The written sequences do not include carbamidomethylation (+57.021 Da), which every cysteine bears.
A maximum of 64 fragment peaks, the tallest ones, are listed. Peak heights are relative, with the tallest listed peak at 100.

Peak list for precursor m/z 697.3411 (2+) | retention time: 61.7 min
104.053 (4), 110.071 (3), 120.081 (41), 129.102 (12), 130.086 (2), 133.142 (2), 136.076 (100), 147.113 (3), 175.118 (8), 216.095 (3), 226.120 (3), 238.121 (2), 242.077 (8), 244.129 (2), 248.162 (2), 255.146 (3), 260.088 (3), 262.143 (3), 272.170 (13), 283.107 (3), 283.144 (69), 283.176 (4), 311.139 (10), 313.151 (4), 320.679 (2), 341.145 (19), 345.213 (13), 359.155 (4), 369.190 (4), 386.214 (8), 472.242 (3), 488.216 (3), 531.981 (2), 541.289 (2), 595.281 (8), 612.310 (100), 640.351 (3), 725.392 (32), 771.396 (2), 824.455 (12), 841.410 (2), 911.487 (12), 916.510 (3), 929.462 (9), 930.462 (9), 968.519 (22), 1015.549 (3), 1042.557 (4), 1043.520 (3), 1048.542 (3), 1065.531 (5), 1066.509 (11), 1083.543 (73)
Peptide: YFDGSVIPENPR
ID confidence: 0.99
Other contenders: none found
Molecular formula: C63H92N16O20
Error: +0.2 ppm
Backbone bonds with an ion: 9 of 11
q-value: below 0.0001
Source protein: Alanine--tRNA ligase (alaS, Q8CWY0)
Position in protein: 51-62
Taxon: Streptococcus mutans
Neutral mass: 1392.668 Da
Residues whose order the peaks leave open: Y1-F2, P8-E9
Marked peaks:
mz,ion
120.081,imm(F)
136.076,imm(Y)
175.118,y1
226.120,internal GSV-H2O
242.077,internal DGS-H2O
244.129,internal GSV
255.146,y2-NH3
260.088,internal DGS
272.170,y2
283.144,a2
311.139,b2
341.145,internal PEN
359.155,internal DGSV
369.190,y3-NH3
386.214,y3
595.281,y5-NH3
612.310,y5
725.392,y6
824.455,y7
911.487,y8
968.519,y9
1065.531,y10-H2O
1066.509,y10-NH3
1083.543,y10
Looks chimeric with: RQQQVMSAIMSQIKDPTK (3+), giving y1 147.113, y2 248.162, y3 345.213, b5 640.351, b6 771.396, y8 916.510, b8 929.462

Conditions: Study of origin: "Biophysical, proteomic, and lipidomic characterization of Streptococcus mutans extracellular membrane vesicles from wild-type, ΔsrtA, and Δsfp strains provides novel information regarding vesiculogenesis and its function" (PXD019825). Organism: Streptococcus mutans serotype C. The protease here was trypsin. The instrument was Q Exactive HF.